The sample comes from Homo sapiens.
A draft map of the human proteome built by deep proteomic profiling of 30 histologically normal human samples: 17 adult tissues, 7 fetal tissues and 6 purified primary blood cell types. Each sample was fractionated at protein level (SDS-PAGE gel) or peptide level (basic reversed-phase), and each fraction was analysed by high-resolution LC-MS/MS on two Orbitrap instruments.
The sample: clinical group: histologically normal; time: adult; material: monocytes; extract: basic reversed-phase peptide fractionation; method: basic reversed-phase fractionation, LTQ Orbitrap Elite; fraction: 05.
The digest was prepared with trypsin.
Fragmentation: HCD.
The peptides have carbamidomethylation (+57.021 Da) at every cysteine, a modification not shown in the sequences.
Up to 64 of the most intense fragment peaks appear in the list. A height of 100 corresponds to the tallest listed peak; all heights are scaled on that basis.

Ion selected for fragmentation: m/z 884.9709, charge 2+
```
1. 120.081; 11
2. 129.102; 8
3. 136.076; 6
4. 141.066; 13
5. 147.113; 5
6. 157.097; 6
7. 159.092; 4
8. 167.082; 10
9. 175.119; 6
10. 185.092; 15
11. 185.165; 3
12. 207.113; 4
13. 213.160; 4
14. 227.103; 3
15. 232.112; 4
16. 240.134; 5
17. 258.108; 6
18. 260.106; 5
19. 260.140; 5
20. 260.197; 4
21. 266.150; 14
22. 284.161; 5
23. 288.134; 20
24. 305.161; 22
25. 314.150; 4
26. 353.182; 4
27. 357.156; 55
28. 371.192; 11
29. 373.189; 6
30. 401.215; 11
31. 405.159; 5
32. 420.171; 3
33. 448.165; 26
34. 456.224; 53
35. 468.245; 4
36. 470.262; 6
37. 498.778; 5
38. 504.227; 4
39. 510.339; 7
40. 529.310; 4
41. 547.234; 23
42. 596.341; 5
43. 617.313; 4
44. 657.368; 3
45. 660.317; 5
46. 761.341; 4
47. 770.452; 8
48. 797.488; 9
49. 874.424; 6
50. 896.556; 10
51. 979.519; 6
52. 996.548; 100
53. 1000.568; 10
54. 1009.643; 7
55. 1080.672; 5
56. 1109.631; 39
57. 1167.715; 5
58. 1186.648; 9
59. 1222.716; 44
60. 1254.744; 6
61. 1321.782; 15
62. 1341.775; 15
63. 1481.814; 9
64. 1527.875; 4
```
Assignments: 120.081 (imm F) | 141.066 (b1) | 175.119 (y1) | 185.165 (internal VI-CO) | 213.160 (internal VI) | 227.103 (internal PE) | 232.112 (internal CV-CO) | 260.106 (internal CV) | 260.140 (a2) | 288.134 (b2) | 353.182 (internal EIQ-H2O) | 371.192 (internal EIQ) | 373.189 (internal CVI) | 401.215 (y3) | 420.171 (a3) | 448.165 (b3) | 468.245 (internal PEIQ) | 498.778 (y8++) | 529.310 (y4) | 547.234 (b4) | 596.341 (internal PEIQK) | 657.368 (y5) | 660.317 (b5) | 770.452 (y6) | 979.519 (y8-NH3) | 996.548 (y8) | 1109.631 (y9) | 1222.716 (y10) | 1321.782 (y11) | 1481.814 (y12)
Proposed peptides:
* [+43.0058]-PFCVILPEIQKPER [0.99]
Monoisotopic mass: 1767.9342 Da
Error: -3.9 ppm
Backbone bonds with an ion: 11 of 13
Source protein: Protein transport protein Sec61 subunit alpha isoform 1 (SEC61A1, P61619)
Species: Homo sapiens
Precursor neutral mass: 1767.927 Da